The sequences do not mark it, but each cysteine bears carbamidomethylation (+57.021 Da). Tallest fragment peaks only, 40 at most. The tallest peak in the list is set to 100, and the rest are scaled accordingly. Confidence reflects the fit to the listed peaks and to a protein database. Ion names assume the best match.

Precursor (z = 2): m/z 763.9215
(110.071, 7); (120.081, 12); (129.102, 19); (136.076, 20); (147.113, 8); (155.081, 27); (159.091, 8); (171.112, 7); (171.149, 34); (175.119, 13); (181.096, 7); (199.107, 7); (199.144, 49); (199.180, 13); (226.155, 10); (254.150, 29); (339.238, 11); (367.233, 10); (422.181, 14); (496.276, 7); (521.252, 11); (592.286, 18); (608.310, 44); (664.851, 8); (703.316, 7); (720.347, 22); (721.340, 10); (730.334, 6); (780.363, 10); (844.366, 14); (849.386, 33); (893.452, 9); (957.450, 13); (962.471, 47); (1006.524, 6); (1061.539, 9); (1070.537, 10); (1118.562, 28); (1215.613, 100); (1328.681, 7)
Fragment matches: 175.12 is y1 +R; 422.18 is y3 +SC; 521.25 is y4 +V; 592.29 is y5 +A; 720.35 is y6 +Q; 849.39 is y7 +E; 962.47 is y8 +L; 1061.54 is y9 +V; 1118.56 is y10 +G; 1215.61 is y11 +P; 608.31 is y11^2; 664.85 is y12^2 +L; 199.14 is b2 +VV; 703.32 is y6-17; 171.15 is a2; 155.08 is internal-PG; 171.11 is internal-AV; 254.15 is internal-PGV; 367.23 is internal-VLPG; 496.28 is internal-PGVLE
Plausible peptides:
#1 VVLPGVLEQAVSCR - 99%
Theoretical neutral mass: 1525.8286 Da; Precursor error: -0.1 ppm; Share of listed intensity explained: 71%; Backbone bonds with an ion: 11 of 13; Species: Mytilus edulis; Order not fixed by the main ion series: S12-C13

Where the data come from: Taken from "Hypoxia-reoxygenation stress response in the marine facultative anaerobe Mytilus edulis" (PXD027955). The sample was prepared from Mytilus edulis. Experimental condition: material: digestive gland mitochondria; extract: phosphoprotein enrichment; treatment: normoxic control. Protein cleavage by trypsin. Analysis was carried out on Q Exactive.